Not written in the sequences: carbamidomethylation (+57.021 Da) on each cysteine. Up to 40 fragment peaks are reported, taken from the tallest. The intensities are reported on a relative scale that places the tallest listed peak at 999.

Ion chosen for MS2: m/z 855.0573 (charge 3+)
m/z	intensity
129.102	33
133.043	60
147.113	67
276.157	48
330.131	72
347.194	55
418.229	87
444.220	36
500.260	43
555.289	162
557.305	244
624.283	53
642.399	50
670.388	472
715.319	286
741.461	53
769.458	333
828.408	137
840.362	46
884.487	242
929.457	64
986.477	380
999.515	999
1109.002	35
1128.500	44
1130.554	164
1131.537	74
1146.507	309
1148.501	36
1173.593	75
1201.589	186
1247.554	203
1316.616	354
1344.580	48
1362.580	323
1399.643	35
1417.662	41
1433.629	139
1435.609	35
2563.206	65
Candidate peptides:
1. DRTAILVDDMADTCGTICHAAEK [98%]
Molecular formula: C103H171N31O39S3 | Calculated monoisotopic mass: 2562.1513 Da | Precursor mass error: -0.5 ppm | Residues whose order the peaks leave open: D1-A4
Identified fragments: 129.102 = y_1-H2O, 133.043 = Imm-C(cam), 147.113 = y_1, 276.157 = y_2, 330.131 = VDD internal, 347.194 = y_3, 418.229 = y_4, 444.220 = b_4, 500.260 = b_9(2+), 555.289 = y_5, 557.305 = b_5, 624.283 = y_11(2+), 642.399 = a_6, 670.388 = b_6, 715.319 = y_6, 741.461 = a_7, 769.458 = b_7, 828.408 = y_7, 884.487 = b_8, 929.457 = y_8, 986.477 = y_9, 999.515 = b_9, 1109.002 = b_20(2+), 1128.500 = y_10-H2O, 1130.554 = b_10, 1146.507 = y_10, 1173.593 = a_11, 1201.589 = b_11, 1247.554 = y_11, 1316.616 = b_12, 1344.580 = y_12-H2O, 1362.580 = y_12, 1399.643 = b_13-H2O, 1417.662 = b_13, 1433.629 = y_13

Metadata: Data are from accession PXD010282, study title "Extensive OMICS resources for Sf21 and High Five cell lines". Species in the dataset: Spodoptera frugiperda and Trichoplusia ni. Sample conditions: strain: High Five; material: cells; extract: tryptic peptides, high pH reversed-phase prefractionated; method: MaxQuant Andromeda peak list, HCD FTMS. Peptides were generated by digestion with trypsin. The software merged each recognised isotope cluster into one peak at charge 1.